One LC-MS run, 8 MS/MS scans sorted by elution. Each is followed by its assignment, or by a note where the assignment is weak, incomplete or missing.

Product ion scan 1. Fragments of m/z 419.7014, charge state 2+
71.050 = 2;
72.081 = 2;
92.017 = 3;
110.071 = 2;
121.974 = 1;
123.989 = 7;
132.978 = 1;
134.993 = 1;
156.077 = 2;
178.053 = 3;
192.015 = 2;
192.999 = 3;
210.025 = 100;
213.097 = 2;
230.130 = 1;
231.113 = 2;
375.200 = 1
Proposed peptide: QFVNHGH - very weak, 30%
What each peak is: 156.08 is y1 | 213.10 is y2 | 375.20 is b3 | 72.08 is V immonium | 110.07 is H immonium

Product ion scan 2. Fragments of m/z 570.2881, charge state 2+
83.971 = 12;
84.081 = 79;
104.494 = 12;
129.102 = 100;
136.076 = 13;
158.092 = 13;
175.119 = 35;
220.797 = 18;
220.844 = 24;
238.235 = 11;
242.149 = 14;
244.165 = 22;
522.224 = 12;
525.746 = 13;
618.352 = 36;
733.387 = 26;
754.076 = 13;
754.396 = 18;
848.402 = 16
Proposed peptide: KYDN(+0.98)GTTALR - strong, 90%
Cleavages seen: 4 of 9
Species: Streptococcus pneumoniae
What each peak is: 175.12 is y1 | 618.35 is y6 | 733.39 is y7 | 848.40 is y8 | 522.22 is b4 | 158.09 is y1-NH3 | 84.08 is K-NH3 immonium | 136.08 is Y immonium

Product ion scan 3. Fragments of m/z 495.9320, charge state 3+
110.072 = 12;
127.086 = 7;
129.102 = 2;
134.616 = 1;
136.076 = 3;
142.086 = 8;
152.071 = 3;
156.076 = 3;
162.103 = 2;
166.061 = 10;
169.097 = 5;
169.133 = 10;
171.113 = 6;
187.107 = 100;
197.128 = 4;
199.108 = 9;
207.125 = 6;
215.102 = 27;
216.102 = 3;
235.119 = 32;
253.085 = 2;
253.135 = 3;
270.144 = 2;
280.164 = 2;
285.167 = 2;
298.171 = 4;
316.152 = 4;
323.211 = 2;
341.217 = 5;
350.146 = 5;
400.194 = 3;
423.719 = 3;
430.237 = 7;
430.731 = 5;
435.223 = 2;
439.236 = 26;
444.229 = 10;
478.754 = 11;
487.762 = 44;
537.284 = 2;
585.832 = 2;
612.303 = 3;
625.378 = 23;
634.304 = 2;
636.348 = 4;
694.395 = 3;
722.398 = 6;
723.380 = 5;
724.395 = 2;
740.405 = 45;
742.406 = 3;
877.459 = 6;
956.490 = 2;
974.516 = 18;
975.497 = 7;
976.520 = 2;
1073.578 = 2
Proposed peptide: DVTPVPHN(+0.98)GARPPK - very strong, 99%
Cleavages seen: 8 of 13
Species: Streptococcus pneumoniae
What each peak is: 341.22 is y3 | 171.11 is y3++ | 625.38 is y6 | 740.41 is y7 | 877.46 is y8 | 439.24 is y8++ | 974.52 is y9 | 487.76 is y9++ | 1073.58 is y10 | 636.35 is y12++ | 215.10 is b2 | 316.15 is b3 | 129.10 is y1-H2O | 723.38 is y7-NH3 | 187.11 is a2 | 169.13 is int(PV-CO) | 197.13 is int(PV) | 199.11 is int(TP) | 207.13 is int(PH-CO) | 235.12 is int(PH) | 285.17 is int(GAR) | 350.15 is int(PHN(+0.98)) | 400.19 is int(N(+0.98)GAR) | 634.30 is int(PHN(+0.98)GAR) | 110.07 is H immonium

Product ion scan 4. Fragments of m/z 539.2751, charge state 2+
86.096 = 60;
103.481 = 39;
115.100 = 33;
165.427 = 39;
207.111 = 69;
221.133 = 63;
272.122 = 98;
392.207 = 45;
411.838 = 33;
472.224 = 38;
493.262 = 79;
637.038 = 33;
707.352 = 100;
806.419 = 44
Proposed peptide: GDVVDVTGTSK - strong, 90%
Cleavages seen: 4 of 10
Species: Streptococcus pneumoniae
What each peak is: 392.21 is y4 | 493.26 is y5 | 707.35 is y7 | 806.42 is y8 | 272.12 is b3

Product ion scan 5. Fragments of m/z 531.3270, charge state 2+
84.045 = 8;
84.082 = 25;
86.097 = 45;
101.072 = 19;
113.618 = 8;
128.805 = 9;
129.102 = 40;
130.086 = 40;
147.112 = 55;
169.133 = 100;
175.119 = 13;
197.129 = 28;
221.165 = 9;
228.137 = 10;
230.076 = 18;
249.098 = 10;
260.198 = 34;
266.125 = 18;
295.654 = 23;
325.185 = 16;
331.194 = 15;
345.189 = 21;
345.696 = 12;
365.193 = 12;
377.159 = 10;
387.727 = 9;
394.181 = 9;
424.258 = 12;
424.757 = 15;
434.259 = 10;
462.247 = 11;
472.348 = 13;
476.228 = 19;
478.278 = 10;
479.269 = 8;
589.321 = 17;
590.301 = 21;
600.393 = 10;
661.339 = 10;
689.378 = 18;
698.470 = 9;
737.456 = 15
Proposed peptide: PVQHQVLLK - very strong, 99%
Cleavages seen: 7 of 8
Species: Streptococcus pneumoniae
What each peak is: 147.11 is y1 | 260.20 is y2 | 472.35 is y4 | 737.46 is y6 | 197.13 is b2 | 325.19 is b3 | 462.25 is b4 | 590.30 is b5 | 295.65 is b5++ | 689.38 is b6 | 345.19 is b6++ | 129.10 is y1-H2O | 130.09 is y1-NH3 | 424.76 is y7-NH3++ | 169.13 is a2 | 266.13 is int(QH) | 365.19 is int(VQH) | 394.18 is int(QHQ) | 478.28 is int(HQVL) | 84.05 is Q-NH3 immonium | 84.08 is K-NH3 immonium | 86.10 is L/I immonium | 101.07 is Q immonium

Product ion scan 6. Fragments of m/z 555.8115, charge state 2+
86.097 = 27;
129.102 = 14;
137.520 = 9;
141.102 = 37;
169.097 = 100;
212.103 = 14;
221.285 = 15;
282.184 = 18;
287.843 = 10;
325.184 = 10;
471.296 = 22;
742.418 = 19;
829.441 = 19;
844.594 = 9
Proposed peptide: PAISPSSPNIK - weak, 50%; PAISPSSPNLK - weak, 40%
What each peak is under the best match: 471.30 is y4 | 742.42 is y7 | 829.44 is y8 | 169.10 is b2 | 282.18 is b3 | 129.10 is y1-H2O | 141.10 is a2 | 212.10 is int(PN) | 86.10 is L/I immonium

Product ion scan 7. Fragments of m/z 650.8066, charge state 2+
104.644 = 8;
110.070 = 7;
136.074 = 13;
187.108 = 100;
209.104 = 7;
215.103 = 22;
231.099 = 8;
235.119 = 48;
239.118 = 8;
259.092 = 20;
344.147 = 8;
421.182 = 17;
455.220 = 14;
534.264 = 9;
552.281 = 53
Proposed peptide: DVEEYIPHADL - strong, 85%
Cleavages seen: 4 of 10
Species: Streptococcus pneumoniae
What each peak is: 455.22 is y4 | 552.28 is y5 | 215.10 is b2 | 344.15 is b3 | 534.26 is y5-H2O | 187.11 is a2 | 209.10 is int(HA) | 231.10 is int(EE-CO) | 235.12 is int(PH) | 259.09 is int(EE) | 421.18 is int(PHAD) | 110.07 is H immonium | 136.07 is Y immonium

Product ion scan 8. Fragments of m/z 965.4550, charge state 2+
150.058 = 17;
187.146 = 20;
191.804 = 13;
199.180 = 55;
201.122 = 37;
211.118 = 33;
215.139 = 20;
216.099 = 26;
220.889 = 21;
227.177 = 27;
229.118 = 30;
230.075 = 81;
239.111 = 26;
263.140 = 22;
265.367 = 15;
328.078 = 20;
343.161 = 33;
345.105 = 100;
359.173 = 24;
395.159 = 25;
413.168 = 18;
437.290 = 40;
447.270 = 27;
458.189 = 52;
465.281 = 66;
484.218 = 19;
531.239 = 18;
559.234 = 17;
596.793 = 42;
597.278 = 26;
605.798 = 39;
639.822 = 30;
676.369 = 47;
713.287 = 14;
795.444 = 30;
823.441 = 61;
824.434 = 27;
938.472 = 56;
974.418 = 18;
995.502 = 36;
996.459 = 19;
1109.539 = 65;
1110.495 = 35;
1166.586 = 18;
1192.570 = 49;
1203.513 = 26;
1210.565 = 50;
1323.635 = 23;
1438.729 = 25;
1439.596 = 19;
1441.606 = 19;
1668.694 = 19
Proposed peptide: unknown

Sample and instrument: The study covers Streptococcus pneumoniae TIGR4 and Streptococcus pneumoniae D39. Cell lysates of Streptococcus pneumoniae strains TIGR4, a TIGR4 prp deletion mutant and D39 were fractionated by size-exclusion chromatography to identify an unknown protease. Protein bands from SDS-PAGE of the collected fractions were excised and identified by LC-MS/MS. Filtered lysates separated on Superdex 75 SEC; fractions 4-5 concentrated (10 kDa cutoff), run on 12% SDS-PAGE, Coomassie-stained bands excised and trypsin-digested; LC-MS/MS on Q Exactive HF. Protease for the digest: trypsin. For these measurements the instrument was Q Exactive HF and fragmentation was done by HCD.